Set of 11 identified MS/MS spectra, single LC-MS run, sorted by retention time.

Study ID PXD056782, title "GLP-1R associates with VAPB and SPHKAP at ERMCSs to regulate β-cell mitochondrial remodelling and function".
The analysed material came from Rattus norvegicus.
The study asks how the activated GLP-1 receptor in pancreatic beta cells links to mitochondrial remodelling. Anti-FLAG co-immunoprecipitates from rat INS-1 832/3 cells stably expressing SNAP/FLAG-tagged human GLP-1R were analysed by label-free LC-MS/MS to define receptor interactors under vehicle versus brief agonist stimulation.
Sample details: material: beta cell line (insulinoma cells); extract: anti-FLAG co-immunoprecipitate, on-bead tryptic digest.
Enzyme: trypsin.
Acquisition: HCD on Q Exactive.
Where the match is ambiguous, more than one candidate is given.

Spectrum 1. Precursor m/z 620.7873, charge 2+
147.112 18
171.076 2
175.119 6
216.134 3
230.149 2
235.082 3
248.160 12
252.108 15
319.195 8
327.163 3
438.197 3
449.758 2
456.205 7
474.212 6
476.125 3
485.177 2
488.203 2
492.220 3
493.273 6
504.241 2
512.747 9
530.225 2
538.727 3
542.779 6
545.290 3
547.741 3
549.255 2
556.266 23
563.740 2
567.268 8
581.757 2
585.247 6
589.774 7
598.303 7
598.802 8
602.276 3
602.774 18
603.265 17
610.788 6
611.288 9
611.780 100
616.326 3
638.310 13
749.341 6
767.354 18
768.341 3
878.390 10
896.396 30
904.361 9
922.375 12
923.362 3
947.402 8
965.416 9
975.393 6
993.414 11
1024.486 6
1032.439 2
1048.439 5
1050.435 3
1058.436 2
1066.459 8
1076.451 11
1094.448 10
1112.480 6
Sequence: ESKEEAPEATK and a sodium ion in place of a proton (+21.982 Da), position not fixed by the fragments (0.90)
Peak annotations:
147.112 18 y(1)
171.076 2 ?
175.119 6 ?
216.134 3 SK internal
230.149 2 y(2)-H2O
235.082 3 ?
248.160 12 y(2)
252.108 15 ?
319.195 8 y(3)
327.163 3 b(3)-H2O
438.197 3 ?
449.758 2 ?
456.205 7 b(4)-H2O
474.212 6 b(4)
476.125 3 ?
485.177 2 ?
488.203 2 b(9)-H2O++
492.220 3 ?
493.273 6 ?
504.241 2 y(9)-NH3++
512.747 9 y(9)++
530.225 2 ?
538.727 3 b(10)-H2O++
542.779 6 ?
545.290 3 ?
547.741 3 b(10)++
549.255 2 y(5)-H2O
556.266 23 y(10)++
563.740 2 ?
567.268 8 y(5)
581.757 2 ?
585.247 6 b(5)-H2O
589.774 7 ?
598.303 7 ?
598.802 8 ?
602.276 3 ?
602.774 18 ?
603.265 17 b(5)
610.788 6 ?
611.288 9 ?
611.780 100 prec-H2O++
616.326 3 ?
638.310 13 y(6)
749.341 6 y(7)-H2O
767.354 18 y(7)
768.341 3 ?
878.390 10 y(8)-H2O
896.396 30 y(8)
904.361 9 b(8)-H2O
922.375 12 b(8)
923.362 3 ?
947.402 8 ?
965.416 9 a(9)
975.393 6 b(9)-H2O
993.414 11 b(9)
1024.486 6 y(9)
1032.439 2 ?
1048.439 5 ?
1050.435 3 ?
1058.436 2 ?
1066.459 8 a(10)
1076.451 11 b(10)-H2O
1094.448 10 b(10)
1112.480 6 ?

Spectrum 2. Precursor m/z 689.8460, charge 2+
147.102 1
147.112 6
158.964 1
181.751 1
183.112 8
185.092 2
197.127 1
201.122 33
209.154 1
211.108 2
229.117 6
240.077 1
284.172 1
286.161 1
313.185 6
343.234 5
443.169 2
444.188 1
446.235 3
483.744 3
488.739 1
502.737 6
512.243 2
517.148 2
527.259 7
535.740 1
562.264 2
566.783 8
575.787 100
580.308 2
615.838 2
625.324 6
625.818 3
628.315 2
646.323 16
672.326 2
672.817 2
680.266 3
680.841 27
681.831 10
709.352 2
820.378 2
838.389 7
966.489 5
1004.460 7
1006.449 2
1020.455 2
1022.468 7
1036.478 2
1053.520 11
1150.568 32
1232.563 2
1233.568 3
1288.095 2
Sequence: EVPSKEEQSPVK with a sodium ion in place of a proton (+21.982 Da); the site is not settled (0.90)
Peak annotations:
147.102 1 ?
147.112 6 y(1)
158.964 1 ?
181.751 1 ?
183.112 8 ?
185.092 2 PS internal
197.127 1 VP internal
201.122 33 a(2)
209.154 1 ?
211.108 2 b(2)-H2O
229.117 6 b(2)
240.077 1 ?
284.172 1 ?
286.161 1 ?
313.185 6 PSK internal
343.234 5 y(3)
443.169 2 ?
444.188 1 ?
446.235 3 ?
483.744 3 y(8)++
488.739 1 ?
502.737 6 ?
512.243 2 ?
517.148 2 ?
527.259 7 y(9)++
535.740 1 ?
562.264 2 ?
566.783 8 y(10)-H2O++
575.787 100 y(10)++
580.308 2 ?
615.838 2 ?
625.324 6 y(11)++
625.818 3 ?
628.315 2 ?
646.323 16 ?
672.326 2 ?
672.817 2 ?
680.266 3 ?
680.841 27 prec-H2O++
681.831 10 ?
709.352 2 y(6)
820.378 2 y(7)-H2O
838.389 7 y(7)
966.489 5 y(8)
1004.460 7 ?
1006.449 2 ?
1020.455 2 ?
1022.468 7 ?
1036.478 2 y(9)-NH3
1053.520 11 y(9)
1150.568 32 y(10)
1232.563 2 b(11)
1233.568 3 b(11) iso1
1288.095 2 ?

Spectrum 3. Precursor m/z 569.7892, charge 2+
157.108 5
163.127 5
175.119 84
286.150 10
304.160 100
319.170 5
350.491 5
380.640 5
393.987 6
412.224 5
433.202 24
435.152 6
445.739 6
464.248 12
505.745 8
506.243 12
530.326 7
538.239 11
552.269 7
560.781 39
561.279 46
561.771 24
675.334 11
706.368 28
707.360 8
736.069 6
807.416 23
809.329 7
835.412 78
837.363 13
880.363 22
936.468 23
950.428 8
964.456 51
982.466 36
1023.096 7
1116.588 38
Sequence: KIAELEEER and a sodium ion in place of a proton (+21.982 Da), position not fixed by the fragments (0.90)
Peak annotations:
157.108 5 y(1)-H2O
163.127 5 ?
175.119 84 y(1)
286.150 10 y(2)-H2O
304.160 100 y(2)
319.170 5 ?
350.491 5 ?
380.640 5 ?
393.987 6 ?
412.224 5 ?
433.202 24 y(3)
435.152 6 ?
445.739 6 ?
464.248 12 b(4)
505.745 8 y(8)++
506.243 12 ?
530.326 7 ?
538.239 11 ?
552.269 7 ?
560.781 39 prec-H2O++
561.279 46 prec-NH3++
561.771 24 ?
675.334 11 y(5)
706.368 28 b(6)
707.360 8 ?
736.069 6 ?
807.416 23 a(7)
809.329 7 y(6)-NH3
835.412 78 b(7)
837.363 13 ?
880.363 22 y(7)-NH3
936.468 23 ?
950.428 8 ?
964.456 51 b(8)
982.466 36 ?
1023.096 7 ?
1116.588 38 ?

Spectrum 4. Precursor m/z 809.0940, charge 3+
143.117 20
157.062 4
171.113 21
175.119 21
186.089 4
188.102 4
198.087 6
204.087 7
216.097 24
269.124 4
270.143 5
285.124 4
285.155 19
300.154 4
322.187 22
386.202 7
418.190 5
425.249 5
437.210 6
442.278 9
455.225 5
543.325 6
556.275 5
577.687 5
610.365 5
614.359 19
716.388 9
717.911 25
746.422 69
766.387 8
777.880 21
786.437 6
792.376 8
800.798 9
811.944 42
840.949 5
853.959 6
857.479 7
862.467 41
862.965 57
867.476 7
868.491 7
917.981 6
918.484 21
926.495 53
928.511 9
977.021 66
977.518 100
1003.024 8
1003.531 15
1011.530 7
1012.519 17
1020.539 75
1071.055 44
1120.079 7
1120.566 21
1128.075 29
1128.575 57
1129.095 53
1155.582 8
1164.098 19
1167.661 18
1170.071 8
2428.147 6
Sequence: VANTSTQTMGPR[Methyl]PAAAATAATPAVR (0.85)
Peak annotations:
143.117 20 a(2)
157.062 4 ?
171.113 21 b(2)
175.119 21 y(1)
186.089 4 AN internal
188.102 4 NT-CO internal
198.087 6 NT-H2O internal
204.087 7 ?
216.097 24 NT internal
269.124 4 ?
270.143 5 ATP internal
285.124 4 ?
285.155 19 b(3)
300.154 4 ?
322.187 22 ?
386.202 7 b(4)
418.190 5 TSTQ internal
425.249 5 y(4)-NH3
437.210 6 ?
442.278 9 y(4)
455.225 5 b(5)-H2O
543.325 6 y(5)
556.275 5 b(6)-H2O
577.687 5 ?
610.365 5 ?
614.359 19 y(6)
716.388 9 ?
717.911 25 y(15)++
746.422 69 y(16)++
766.387 8 ?
777.880 21 ?
786.437 6 y(8)
792.376 8 ?
800.798 9 ?
811.944 42 y(17)++
840.949 5 ?
853.959 6 y(18)-NH3++
857.479 7 y(9)
862.467 41 y(18)++
862.965 57 y(18)++ iso1
867.476 7 ?
868.491 7 ?
917.981 6 y(19)-NH3++
918.484 21 ?
926.495 53 y(19)++
928.511 9 y(10)
977.021 66 y(20)++
977.518 100 y(20)++ iso1
1003.024 8 ?
1003.531 15 ?
1011.530 7 y(21)-H2O++
1012.519 17 ?
1020.539 75 y(21)++
1071.055 44 y(22)++
1120.079 7 ?
1120.566 21 ?
1128.075 29 y(23)++
1128.575 57 y(23)++ iso1
1129.095 53 ?
1155.582 8 ?
1164.098 19 ?
1167.661 18 y(13)
1170.071 8 ?
2428.147 6 ?

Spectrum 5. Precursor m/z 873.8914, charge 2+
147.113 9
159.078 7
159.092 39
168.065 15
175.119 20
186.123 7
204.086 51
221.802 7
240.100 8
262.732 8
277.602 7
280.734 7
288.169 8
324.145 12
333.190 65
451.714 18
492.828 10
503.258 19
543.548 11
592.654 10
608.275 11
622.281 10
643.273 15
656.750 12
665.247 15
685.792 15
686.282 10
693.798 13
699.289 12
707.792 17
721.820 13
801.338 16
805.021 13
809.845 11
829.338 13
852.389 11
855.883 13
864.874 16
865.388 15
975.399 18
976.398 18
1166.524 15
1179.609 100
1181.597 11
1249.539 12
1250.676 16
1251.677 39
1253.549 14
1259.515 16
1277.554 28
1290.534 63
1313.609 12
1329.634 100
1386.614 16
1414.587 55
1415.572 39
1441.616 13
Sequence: TGFSTSPESPYTHWK with a sodium ion in place of a proton (+21.982 Da) (unlocalised) (0.90)
Peak annotations:
147.113 9 y(1)
159.078 7 b(2)
159.092 39 Imm-W
168.065 15 ?
175.119 20 ?
186.123 7 ?
204.086 51 ?
221.802 7 ?
240.100 8 ?
262.732 8 ?
277.602 7 ?
280.734 7 ?
288.169 8 ?
324.145 12 ?
333.190 65 y(2)
451.714 18 ?
492.828 10 ?
503.258 19 ?
543.548 11 ?
592.654 10 ?
608.275 11 ?
622.281 10 ?
643.273 15 ?
656.750 12 ?
665.247 15 ?
685.792 15 ?
686.282 10 ?
693.798 13 ?
699.289 12 ?
707.792 17 b(13)++
721.820 13 ?
801.338 16 a(8)
805.021 13 ?
809.845 11 ?
829.338 13 b(8)
852.389 11 ?
855.883 13 ?
864.874 16 prec-H2O++
865.388 15 prec-NH3++
975.399 18 ?
976.398 18 ?
1166.524 15 y(9)
1179.609 100 ?
1181.597 11 ?
1249.539 12 a(12)
1250.676 16 ?
1251.677 39 ?
1253.549 14 y(10)
1259.515 16 b(12)-H2O
1277.554 28 b(12)
1290.534 63 ?
1313.609 12 ?
1329.634 100 ?
1386.614 16 ?
1414.587 55 b(13)
1415.572 39 ?
1441.616 13 y(12)

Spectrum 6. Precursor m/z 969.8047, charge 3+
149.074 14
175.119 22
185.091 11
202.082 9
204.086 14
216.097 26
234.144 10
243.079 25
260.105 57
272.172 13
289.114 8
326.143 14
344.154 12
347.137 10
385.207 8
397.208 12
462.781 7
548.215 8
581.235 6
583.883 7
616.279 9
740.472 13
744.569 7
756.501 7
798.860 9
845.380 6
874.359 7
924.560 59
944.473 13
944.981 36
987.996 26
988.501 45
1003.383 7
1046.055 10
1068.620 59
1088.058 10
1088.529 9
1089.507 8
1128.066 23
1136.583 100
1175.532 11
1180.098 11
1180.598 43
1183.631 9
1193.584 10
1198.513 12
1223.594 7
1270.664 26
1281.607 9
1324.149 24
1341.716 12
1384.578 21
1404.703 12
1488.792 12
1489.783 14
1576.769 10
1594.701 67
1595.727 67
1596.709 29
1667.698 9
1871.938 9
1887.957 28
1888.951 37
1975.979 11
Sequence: MQSNSSPSISPNTSFASDGSPSPLGGLKR selected as M+1 (0.99)
Peak annotations:
149.074 14 ?
175.119 22 y(1)
185.091 11 SP internal
202.082 9 SN internal
204.086 14 ?
216.097 26 QS internal
234.144 10 ?
243.079 25 b(2)-NH3
260.105 57 b(2)
272.172 13 ?
289.114 8 SNS internal
326.143 14 ?
344.154 12 ?
347.137 10 b(3)
385.207 8 SPSI internal
397.208 12 ?
462.781 7 y(9)++
548.215 8 b(5)
581.235 6 ?
583.883 7 ?
616.279 9 ?
740.472 13 y(7)
744.569 7 ?
756.501 7 ?
798.860 9 ?
845.380 6 ?
874.359 7 ?
924.560 59 y(9)
944.473 13 y(19)++
944.981 36 y(19)++ iso1
987.996 26 y(20)++
988.501 45 y(20)++ iso1
1003.383 7 ?
1046.055 10 ?
1068.620 59 y(11)
1088.058 10 y(22)++
1088.529 9 ?
1089.507 8 ?
1128.066 23 y(23)-NH3++
1136.583 100 y(23)++
1175.532 11 ?
1180.098 11 y(24)++
1180.598 43 y(24)++ iso1
1183.631 9 y(12)
1193.584 10 ?
1198.513 12 ?
1223.594 7 y(25)++
1270.664 26 y(13)
1281.607 9 ?
1324.149 24 y(27)++
1341.716 12 y(14)
1384.578 21 ?
1404.703 12 ?
1488.792 12 y(15)
1489.783 14 y(15) iso1
1576.769 10 ?
1594.701 67 ?
1595.727 67 ?
1596.709 29 ?
1667.698 9 ?
1871.938 9 ?
1887.957 28 y(19)
1888.951 37 y(19) iso1
1975.979 11 ?

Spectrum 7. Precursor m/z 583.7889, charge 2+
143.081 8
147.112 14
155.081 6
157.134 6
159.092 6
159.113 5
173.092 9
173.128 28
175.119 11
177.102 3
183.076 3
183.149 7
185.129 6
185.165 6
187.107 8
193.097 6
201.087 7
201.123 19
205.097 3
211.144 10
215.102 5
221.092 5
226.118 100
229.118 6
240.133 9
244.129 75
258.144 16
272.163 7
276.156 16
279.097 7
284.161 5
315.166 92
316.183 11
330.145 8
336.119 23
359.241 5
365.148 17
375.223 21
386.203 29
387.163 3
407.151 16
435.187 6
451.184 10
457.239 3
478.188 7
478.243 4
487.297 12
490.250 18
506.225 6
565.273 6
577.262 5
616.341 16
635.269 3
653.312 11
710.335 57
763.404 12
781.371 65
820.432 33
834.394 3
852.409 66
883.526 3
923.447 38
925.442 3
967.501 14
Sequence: [Carbamyl]-SLAAAGYDVEK (0.90)
Peak annotations:
143.081 8 AA internal
147.112 14 y(1)
155.081 6 ?
157.134 6 LA-CO internal
159.092 6 ?
159.113 5 ?
173.092 9 ?
173.128 28 ?
175.119 11 ?
177.102 3 ?
183.076 3 ?
183.149 7 ?
185.129 6 LA internal
185.165 6 ?
187.107 8 DV-CO internal
193.097 6 GY-CO internal
201.087 7 ?
201.123 19 VE-CO internal
205.097 3 ?
211.144 10 ?
215.102 5 DV internal
221.092 5 GY internal
226.118 100 b(2)-H2O
229.118 6 VE internal
240.133 9 ?
244.129 75 b(2)
258.144 16 y(2)-H2O
272.163 7 ?
276.156 16 y(2)
279.097 7 YD internal
284.161 5 ?
315.166 92 b(3)
316.183 11 ?
330.145 8 ?
336.119 23 GYD internal
359.241 5 ?
365.148 17 ?
375.223 21 y(3)
386.203 29 b(4)
387.163 3 ?
407.151 16 ?
435.187 6 GYDV internal
451.184 10 ?
457.239 3 b(5)
478.188 7 ?
478.243 4 ?
487.297 12 ?
490.250 18 y(4)
506.225 6 ?
565.273 6 ?
577.262 5 ?
616.341 16 ?
635.269 3 ?
653.312 11 y(5)
710.335 57 y(6)
763.404 12 ?
781.371 65 y(7)
820.432 33 ?
834.394 3 y(8)-H2O
852.409 66 y(8)
883.526 3 ?
923.447 38 y(9)
925.442 3 ?
967.501 14 ?

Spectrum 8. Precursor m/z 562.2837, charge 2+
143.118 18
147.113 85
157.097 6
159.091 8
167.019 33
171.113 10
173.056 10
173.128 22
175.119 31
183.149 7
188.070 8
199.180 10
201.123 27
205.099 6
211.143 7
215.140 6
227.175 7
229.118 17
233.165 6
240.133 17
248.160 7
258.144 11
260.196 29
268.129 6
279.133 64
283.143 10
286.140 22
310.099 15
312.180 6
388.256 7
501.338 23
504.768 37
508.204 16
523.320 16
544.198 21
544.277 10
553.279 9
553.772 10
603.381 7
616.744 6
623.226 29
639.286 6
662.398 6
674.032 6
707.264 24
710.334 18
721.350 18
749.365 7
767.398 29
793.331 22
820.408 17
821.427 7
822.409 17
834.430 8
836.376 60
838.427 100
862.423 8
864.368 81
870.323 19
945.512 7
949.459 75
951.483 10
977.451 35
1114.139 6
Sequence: DGLAEDLGALK, carrying a sodium ion in place of a proton (+21.982 Da) at an undetermined site (0.90)
Peak annotations:
143.118 18 GL-CO internal
147.113 85 y(1)
157.097 6 ?
159.091 8 ?
167.019 33 ?
171.113 10 GL internal
173.056 10 b(2)
173.128 22 ?
175.119 31 ?
183.149 7 ?
188.070 8 ?
199.180 10 ?
201.123 27 DL-CO internal
205.099 6 ?
211.143 7 ?
215.140 6 ?
227.175 7 ?
229.118 17 DL internal
233.165 6 ?
240.133 17 ?
248.160 7 ?
258.144 11 a(3)
260.196 29 y(2)
268.129 6 b(3)-H2O
279.133 64 ?
283.143 10 ?
286.140 22 b(3)
310.099 15 ?
312.180 6 ?
388.256 7 y(4)
501.338 23 y(5)
504.768 37 y(10)++
508.204 16 b(5)
523.320 16 ?
544.198 21 ?
544.277 10 ?
553.279 9 prec-H2O++
553.772 10 prec-NH3++
603.381 7 ?
616.744 6 ?
623.226 29 b(6)
639.286 6 ?
662.398 6 ?
674.032 6 ?
707.264 24 ?
710.334 18 ?
721.350 18 ?
749.365 7 ?
767.398 29 y(7)
793.331 22 b(8)
820.408 17 y(8)-H2O
821.427 7 ?
822.409 17 ?
834.430 8 ?
836.376 60 a(9)
838.427 100 y(8)
862.423 8 ?
864.368 81 b(9)
870.323 19 ?
945.512 7 ?
949.459 75 a(10)
951.483 10 ?
977.451 35 b(10)
1114.139 6 ?

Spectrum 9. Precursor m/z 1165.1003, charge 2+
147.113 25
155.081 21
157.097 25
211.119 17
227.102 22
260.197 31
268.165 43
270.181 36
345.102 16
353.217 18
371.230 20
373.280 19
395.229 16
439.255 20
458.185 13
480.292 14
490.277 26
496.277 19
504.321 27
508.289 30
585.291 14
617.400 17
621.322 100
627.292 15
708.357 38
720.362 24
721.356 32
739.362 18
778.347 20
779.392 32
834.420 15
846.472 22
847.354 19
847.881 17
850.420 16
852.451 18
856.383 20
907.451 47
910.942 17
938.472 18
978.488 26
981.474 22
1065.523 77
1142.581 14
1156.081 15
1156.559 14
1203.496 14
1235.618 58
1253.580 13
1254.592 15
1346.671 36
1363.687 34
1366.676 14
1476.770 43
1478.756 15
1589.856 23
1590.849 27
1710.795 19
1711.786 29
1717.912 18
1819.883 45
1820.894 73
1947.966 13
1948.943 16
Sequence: GPLLDDGALLQAVSAGAASPEFTK selected as M+1 (0.90)
Peak annotations:
147.113 25 y(1)
155.081 21 b(2)
157.097 25 ?
211.119 17 ?
227.102 22 PE internal
260.197 31 ?
268.165 43 b(3)
270.181 36 ?
345.102 16 ?
353.217 18 ?
371.230 20 ?
373.280 19 ?
395.229 16 y(3)
439.255 20 PLLD internal
458.185 13 ?
480.292 14 ?
490.277 26 ?
496.277 19 b(5)
504.321 27 ?
508.289 30 ?
585.291 14 ?
617.400 17 ?
621.322 100 y(5)
627.292 15 ?
708.357 38 y(6)
720.362 24 ?
721.356 32 b(8)-H2O
739.362 18 b(8)
778.347 20 ?
779.392 32 y(7)
834.420 15 ?
846.472 22 ?
847.354 19 ?
847.881 17 ?
850.420 16 ?
852.451 18 b(9)
856.383 20 ?
907.451 47 y(9)
910.942 17 ?
938.472 18 ?
978.488 26 y(10)
981.474 22 ?
1065.523 77 y(11)
1142.581 14 ?
1156.081 15 ?
1156.559 14 ?
1203.496 14 ?
1235.618 58 y(13)
1253.580 13 ?
1254.592 15 ?
1346.671 36 ?
1363.687 34 y(14)
1366.676 14 ?
1476.770 43 y(15)
1478.756 15 ?
1589.856 23 y(16)
1590.849 27 y(16) iso1
1710.795 19 ?
1711.786 29 ?
1717.912 18 y(18)
1819.883 45 ?
1820.894 73 ?
1947.966 13 y(20)
1948.943 16 ?

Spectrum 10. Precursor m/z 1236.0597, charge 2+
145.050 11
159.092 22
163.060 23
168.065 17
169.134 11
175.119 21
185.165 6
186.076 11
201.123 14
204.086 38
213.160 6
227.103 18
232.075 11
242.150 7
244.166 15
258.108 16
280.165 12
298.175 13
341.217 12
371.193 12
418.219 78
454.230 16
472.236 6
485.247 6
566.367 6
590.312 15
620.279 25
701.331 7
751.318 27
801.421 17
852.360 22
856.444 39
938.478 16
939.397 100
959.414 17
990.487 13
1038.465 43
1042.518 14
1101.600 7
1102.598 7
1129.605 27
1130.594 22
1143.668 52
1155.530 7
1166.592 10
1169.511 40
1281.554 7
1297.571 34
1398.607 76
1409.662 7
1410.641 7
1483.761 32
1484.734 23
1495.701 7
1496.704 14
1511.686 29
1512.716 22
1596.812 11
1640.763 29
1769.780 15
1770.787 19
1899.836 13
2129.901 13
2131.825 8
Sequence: VLQCQEEELTQMVSTMSDGWR selected as M+1 (0.99)
Peak annotations:
145.050 11 ?
159.092 22 Imm-W
163.060 23 ?
168.065 17 ?
169.134 11 ?
175.119 21 y(1)
185.165 6 a(2)
186.076 11 ?
201.123 14 ?
204.086 38 ?
213.160 6 b(2)
227.103 18 ?
232.075 11 QC internal
242.150 7 LQ internal
244.166 15 ?
258.108 16 QE internal
280.165 12 ?
298.175 13 ?
341.217 12 b(3)
371.193 12 ?
418.219 78 y(3)
454.230 16 ?
472.236 6 ELTQ internal
485.247 6 ?
566.367 6 ?
590.312 15 ?
620.279 25 y(5)
701.331 7 b(6)
751.318 27 y(6)
801.421 17 ?
852.360 22 y(7)
856.444 39 ?
938.478 16 ?
939.397 100 y(8)
959.414 17 b(8)
990.487 13 ?
1038.465 43 y(9)
1042.518 14 ?
1101.600 7 ?
1102.598 7 ?
1129.605 27 ?
1130.594 22 ?
1143.668 52 ?
1155.530 7 b(10)-H2O
1166.592 10 ?
1169.511 40 y(10)
1281.554 7 ?
1297.571 34 y(11)
1398.607 76 y(12)
1409.662 7 ?
1410.641 7 ?
1483.761 32 ?
1484.734 23 ?
1495.701 7 ?
1496.704 14 ?
1511.686 29 y(13)
1512.716 22 ?
1596.812 11 ?
1640.763 29 y(14)
1769.780 15 y(15)
1770.787 19 y(15) iso1
1899.836 13 ?
2129.901 13 y(18)
2131.825 8 ?

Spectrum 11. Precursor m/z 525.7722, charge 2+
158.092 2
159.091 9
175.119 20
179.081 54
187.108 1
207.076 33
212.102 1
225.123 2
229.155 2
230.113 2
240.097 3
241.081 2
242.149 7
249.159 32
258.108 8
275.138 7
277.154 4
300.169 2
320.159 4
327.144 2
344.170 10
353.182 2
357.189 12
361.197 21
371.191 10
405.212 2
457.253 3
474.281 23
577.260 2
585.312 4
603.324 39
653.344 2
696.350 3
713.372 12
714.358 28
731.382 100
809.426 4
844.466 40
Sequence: [Carbamyl]-YIQELWR (0.90)
Peak annotations:
158.092 2 y(1)-NH3
159.091 9 Imm-W
175.119 20 y(1)
179.081 54 a(1)
187.108 1 ?
207.076 33 b(1)
212.102 1 ?
225.123 2 ?
229.155 2 ?
230.113 2 QE-CO internal
240.097 3 QE-H2O internal
241.081 2 ?
242.149 7 IQ internal
249.159 32 ?
258.108 8 QE internal
275.138 7 ?
277.154 4 ?
300.169 2 LW internal
320.159 4 b(2)
327.144 2 ?
344.170 10 y(2)-NH3
353.182 2 IQE-H2O internal
357.189 12 y(5)-H2O++
361.197 21 y(2)
371.191 10 IQE internal
405.212 2 ?
457.253 3 y(3)-NH3
474.281 23 y(3)
577.260 2 b(4)
585.312 4 y(4)-H2O
603.324 39 y(4)
653.344 2 ?
696.350 3 ?
713.372 12 y(5)-H2O
714.358 28 y(5)-NH3
731.382 100 y(5)
809.426 4 ?
844.466 40 y(6)